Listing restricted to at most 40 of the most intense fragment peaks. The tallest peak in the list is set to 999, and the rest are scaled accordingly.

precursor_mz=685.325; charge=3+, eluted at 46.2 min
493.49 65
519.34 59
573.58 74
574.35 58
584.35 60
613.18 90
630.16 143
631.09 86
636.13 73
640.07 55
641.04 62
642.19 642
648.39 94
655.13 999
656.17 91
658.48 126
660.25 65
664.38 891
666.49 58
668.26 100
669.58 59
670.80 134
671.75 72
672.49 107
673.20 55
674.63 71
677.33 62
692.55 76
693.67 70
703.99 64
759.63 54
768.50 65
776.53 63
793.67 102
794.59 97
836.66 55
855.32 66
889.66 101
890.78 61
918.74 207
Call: no reliable match

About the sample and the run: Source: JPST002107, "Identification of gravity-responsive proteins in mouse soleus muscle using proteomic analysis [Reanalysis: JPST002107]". Sample species: Mus musculus. Sample conditions: strain: C57BL/6J; material: soleus muscle; treatment: hypergravity. The digesting enzyme was trypsin. Instrument for these spectra: LTQ Orbitrap Elite. Low-resolution MS/MS; allow 0.5 m/z on fragment masses.